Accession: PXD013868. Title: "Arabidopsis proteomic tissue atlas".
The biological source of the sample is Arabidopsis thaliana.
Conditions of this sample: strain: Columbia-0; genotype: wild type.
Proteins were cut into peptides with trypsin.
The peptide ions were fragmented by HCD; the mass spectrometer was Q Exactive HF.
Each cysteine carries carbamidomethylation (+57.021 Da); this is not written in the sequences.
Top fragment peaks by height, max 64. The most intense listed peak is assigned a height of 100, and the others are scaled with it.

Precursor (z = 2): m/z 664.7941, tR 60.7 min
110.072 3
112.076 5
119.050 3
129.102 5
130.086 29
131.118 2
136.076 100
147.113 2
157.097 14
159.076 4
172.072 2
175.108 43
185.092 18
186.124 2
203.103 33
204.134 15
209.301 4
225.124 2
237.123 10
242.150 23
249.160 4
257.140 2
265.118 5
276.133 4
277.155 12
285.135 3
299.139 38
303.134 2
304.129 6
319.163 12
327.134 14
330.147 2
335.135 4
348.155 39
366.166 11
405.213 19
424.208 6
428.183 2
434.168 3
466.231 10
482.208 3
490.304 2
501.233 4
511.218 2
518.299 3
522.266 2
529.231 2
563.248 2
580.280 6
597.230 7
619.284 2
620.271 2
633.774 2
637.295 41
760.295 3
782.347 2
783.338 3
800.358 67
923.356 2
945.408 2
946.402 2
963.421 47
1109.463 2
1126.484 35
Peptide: TTYYYGNFDGK - 99%
Mods: none
Formula: C62H81N13O20
Theoretical neutral mass: 1327.5721 Da
Error: +1.2 ppm
Bonds covered: 8 of 10
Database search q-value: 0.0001
Precursor neutral mass: 1327.574 Da
Residues the ladder does not order: G6-N7
Interpreted peaks: {"y1-H2O": 129.10, "y1-NH3": 130.09, "imm(Y)": 136.08, "y1": 147.11, "internal GN": 172.07, "a2": 175.11, "b2-H2O": 185.09, "y2-H2O": 186.12, "b2": 203.10, "y2": 204.13, "internal TY-CO": 237.12, "internal TY": 265.12, "internal YY-CO": 299.14, "y3": 319.16, "internal YY": 327.13, "internal YGN": 335.14, "b3-H2O": 348.16, "b3": 366.17, "internal TYY": 428.18, "internal GNFD": 434.17, "y4": 466.23, "a4": 501.23, "b4-H2O": 511.22, "b4": 529.23, "y5-NH3": 563.25, "y6-H2O": 619.28, "y6-NH3": 620.27, "y6": 637.30, "y7-H2O": 782.35, "y7-NH3": 783.34, "y7": 800.36, "y8-H2O": 945.41, "y8-NH3": 946.40, "y8": 963.42, "y9-NH3": 1109.46, "y9": 1126.48}